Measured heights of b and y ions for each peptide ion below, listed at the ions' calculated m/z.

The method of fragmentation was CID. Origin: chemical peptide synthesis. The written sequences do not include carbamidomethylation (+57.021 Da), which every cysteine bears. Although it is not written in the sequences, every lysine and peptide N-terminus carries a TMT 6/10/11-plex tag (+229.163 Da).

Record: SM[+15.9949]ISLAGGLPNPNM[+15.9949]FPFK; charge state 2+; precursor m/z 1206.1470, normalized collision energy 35
376.2757 -> I=10 <y1+>
464.2376 -> I=3 <b2+>
577.3217 -> I=6 <b3+>
620.3969 -> I=39 <y3+>
664.3537 -> I=6 <b4+>
767.4653 -> I=16 <y4+>
777.4378 -> I=13 <b5+>
848.4749 -> I=26 <b6+>
905.4964 -> I=10 <b7+>
914.5007 -> I=10 <y5+>
962.5178 -> I=16 <b8+>
1075.6019 -> I=97 <b9+>
1125.5964 -> I=39 <y7+>
1172.6547 -> I=6 <b10+>
1286.6976 -> I=26 <b11+>
1336.6921 -> I=100 <y9+>
1449.7761 -> I=6 <y10+>
1497.7933 -> I=6 <b13+>
1506.7976 -> I=10 <y11+>
1563.8191 -> I=26 <y12+>
1634.8562 -> I=13 <y13+>
1644.8287 -> I=6 <b14+>
1747.9403 -> I=6 <y14+>
1791.8971 -> I=10 <b15+>
1834.9723 -> I=6 <y15+>

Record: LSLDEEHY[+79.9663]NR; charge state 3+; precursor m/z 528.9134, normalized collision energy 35
175.1190 -> I=6 <y1+>
289.1619 -> I=10 <y2+>
335.1289 -> I=44 <y4++>
343.2543 -> I=6 <b1+>
399.6501 -> I=7 <y5++>
430.2863 -> I=11 <b2+>
464.1714 -> I=23 <y6++>
521.6849 -> I=2 <y7++>
532.1915 -> I=11 <y3+>
543.3704 -> I=13 <b3+>
578.2270 -> I=2 <y8++>
621.7430 -> I=6 <y9++>
648.7892 -> I=13 <b8++>
658.3973 -> I=100 <b4+>
669.2504 -> I=34 <y4+>
705.8106 -> I=16 <b9++>
787.4399 -> I=43 <b5+>
916.4825 -> I=29 <b6+>
1042.3625 -> I=1 <y7+>

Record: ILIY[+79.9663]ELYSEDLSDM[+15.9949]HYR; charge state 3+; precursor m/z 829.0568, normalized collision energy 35
311.6419 -> I=4 <y4++>
338.1823 -> I=11 <y2+>
343.2543 -> I=20 <b1+>
369.1554 -> I=4 <y5++>
412.6714 -> I=10 <y6++>
456.3383 -> I=25 <b2+>
469.2134 -> I=22 <y7++>
475.2412 -> I=27 <y3+>
526.7269 -> I=17 <y8++>
569.4224 -> I=43 <b3+>
591.2482 -> I=18 <y9++>
622.2766 -> I=27 <y4+>
634.7642 -> I=23 <y10++>
716.2959 -> I=84 <y11++>
737.3035 -> I=33 <y5+>
772.8380 -> I=57 <y12++>
812.4521 -> I=65 <b4+>
837.3593 -> I=4 <y13++>
937.4196 -> I=25 <y7+>
941.4946 -> I=73 <b5+>
958.8741 -> I=12 <y14++>
1015.4161 -> I=9 <y15++>
1052.4465 -> I=29 <y8+>
1054.5787 -> I=100 <b6+>
1071.9581 -> I=20 <y16++>
1074.4941 -> I=20 <b15++>
1156.0258 -> I=26 <b16++>
1181.4891 -> I=14 <y9+>
1217.6421 -> I=43 <b7+>
1268.5212 -> I=28 <y10+>
1304.6741 -> I=3 <b8+>
1431.5845 -> I=6 <y11+>
1433.7167 -> I=6 <b9+>
1544.6686 -> I=2 <y12+>
1548.7437 -> I=11 <b10+>
1661.8276 -> I=2 <b11+>
1863.8866 -> I=2 <b13+>

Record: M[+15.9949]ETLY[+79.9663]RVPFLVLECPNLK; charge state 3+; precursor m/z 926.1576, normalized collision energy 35
350.7314 -> I=2 <y4++>
376.2757 -> I=31 <y1+>
377.2056 -> I=7 <b1+>
430.7467 -> I=8 <y5++>
489.3598 -> I=11 <y2+>
495.2680 -> I=2 <y6++>
506.2482 -> I=3 <b2+>
551.8101 -> I=4 <y7++>
560.2590 -> I=9 <b6++>
601.3442 -> I=9 <y8++>
603.4027 -> I=8 <y3+>
607.2959 -> I=5 <b3+>
609.7932 -> I=9 <b7++>
657.8863 -> I=5 <y9++>
700.4555 -> I=98 <y4+>
720.3799 -> I=5 <b4+>
731.4205 -> I=14 <y10++>
779.9468 -> I=33 <y11++>
788.3958 -> I=39 <b10++>
829.4811 -> I=22 <y12++>
837.9301 -> I=80 <b11++>
860.4861 -> I=79 <y5+>
894.4720 -> I=100 <b12++>
907.5316 -> I=31 <y13++>
958.9933 -> I=60 <b13++>
963.4096 -> I=3 <b5+>
989.5287 -> I=41 <y6+>
1029.0465 -> I=7 <y14++>
1039.0087 -> I=52 <b14++>
1085.5885 -> I=8 <y15++>
1087.5350 -> I=8 <b15++>
1102.6128 -> I=46 <y7+>
1119.5107 -> I=4 <b6+>
1136.1123 -> I=23 <y16++>
1144.5565 -> I=7 <b16++>
1200.6337 -> I=16 <y17++>
1201.6812 -> I=31 <y8+>
1218.5791 -> I=14 <b7+>
1314.7653 -> I=11 <y9+>
1315.6318 -> I=6 <b8+>
1461.8337 -> I=2 <y10+>
1462.7003 -> I=3 <b9+>
1558.8865 -> I=9 <y11+>
1575.7844 -> I=3 <b10+>
1657.9548 -> I=2 <y12+>
1674.8528 -> I=4 <b11+>
1787.9369 -> I=1 <b12+>

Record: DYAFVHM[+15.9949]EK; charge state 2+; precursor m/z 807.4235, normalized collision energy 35
345.1971 -> I=39 <b1+>
376.2757 -> I=35 <y1+>
395.2100 -> I=2 <y4++>
481.7503 -> I=3 <b6++>
505.3183 -> I=26 <y2+>
508.2605 -> I=21 <b2+>
518.2784 -> I=2 <y6++>
553.7969 -> I=1 <y7++>
555.2680 -> I=2 <b7++>
579.2976 -> I=36 <b3+>
619.7893 -> I=3 <b8++>
635.3286 -> I=25 <y8++>
652.3537 -> I=24 <y3+>
726.3660 -> I=81 <b4+>
789.4127 -> I=100 <y4+>
825.4344 -> I=77 <b5+>
888.4811 -> I=22 <y5+>
962.4933 -> I=39 <b6+>
1035.5494 -> I=25 <y6+>
1106.5865 -> I=15 <y7+>
1109.5287 -> I=7 <b7+>
1238.5713 -> I=21 <b8+>
1269.6499 -> I=27 <y8+>

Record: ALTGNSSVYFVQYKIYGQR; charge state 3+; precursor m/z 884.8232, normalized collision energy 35
301.2073 -> I=22 <b1+>
303.1775 -> I=4 <y2+>
360.1990 -> I=14 <y3+>
414.2914 -> I=23 <b2+>
497.3058 -> I=9 <y6++>
515.3391 -> I=24 <b3+>
523.2623 -> I=26 <y4+>
572.3605 -> I=12 <b4+>
578.8375 -> I=12 <y7++>
636.3464 -> I=28 <y5+>
642.8668 -> I=19 <y8++>
686.4034 -> I=19 <b5+>
692.4009 -> I=16 <y9++>
765.9351 -> I=28 <y10++>
773.4355 -> I=22 <b6+>
847.4668 -> I=57 <y11++>
860.4675 -> I=41 <b7+>
897.0010 -> I=3 <y12++>
940.5170 -> I=19 <y13++>
959.5359 -> I=49 <b8+>
984.0330 -> I=11 <y14++>
993.6043 -> I=20 <y6+>
1009.0616 -> I=58 <b14++>
1065.6036 -> I=55 <b15++>
1069.5652 -> I=46 <y16++>
1120.0891 -> I=72 <y17++>
1122.5992 -> I=34 <b9+>
1147.1353 -> I=57 <b16++>
1156.6676 -> I=42 <y7+>
1175.6460 -> I=23 <b17++>
1176.6311 -> I=100 <y18++>
1239.6753 -> I=97 <b18++>
1269.6677 -> I=16 <b10+>
1284.7262 -> I=38 <y8+>
1368.7361 -> I=14 <b11+>
1383.7946 -> I=18 <y9+>
1496.7947 -> I=5 <b12+>
1530.8630 -> I=12 <y10+>
1659.8580 -> I=7 <b13+>
1693.9264 -> I=7 <y11+>

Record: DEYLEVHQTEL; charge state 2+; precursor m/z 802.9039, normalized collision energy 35
345.1971 -> I=7 <b1+>
474.2397 -> I=3 <b2+>
490.2508 -> I=4 <y4+>
558.2822 -> I=23 <b7++>
622.3115 -> I=77 <b8++>
627.3097 -> I=18 <y5+>
630.8090 -> I=2 <y10++>
637.3031 -> I=5 <b3+>
672.8353 -> I=38 <b9++>
726.3781 -> I=10 <y6+>
737.3566 -> I=100 <b10++>
750.3871 -> I=11 <b4+>
855.4207 -> I=2 <y7+>
879.4297 -> I=42 <b5+>
968.5048 -> I=2 <y8+>
978.4982 -> I=56 <b6+>
1115.5570 -> I=27 <b7+>
1131.5681 -> I=2 <y9+>
1243.6156 -> I=2 <b8+>
1260.6107 -> I=3 <y10+>

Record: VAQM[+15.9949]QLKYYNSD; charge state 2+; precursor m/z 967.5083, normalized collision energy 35
329.2386 -> I=21 <b1+>
400.2757 -> I=17 <b2+>
509.7558 -> I=2 <y6++>
528.3343 -> I=33 <b3+>
637.3887 -> I=51 <b7++>
661.2464 -> I=8 <y5+>
675.3697 -> I=6 <b4+>
718.9204 -> I=56 <b8++>
800.4521 -> I=76 <b9++>
803.4283 -> I=17 <b5+>
857.4736 -> I=100 <b10++>
900.9896 -> I=62 <b11++>
916.5123 -> I=19 <b6+>
1018.5043 -> I=33 <y6+>
1131.5884 -> I=16 <y7+>
1259.6470 -> I=14 <y8+>
1273.7703 -> I=8 <b7+>
1406.6824 -> I=8 <y9+>
1436.8336 -> I=3 <b8+>
1534.7410 -> I=5 <y10+>
1605.7781 -> I=16 <y11+>
1713.9398 -> I=14 <b10+>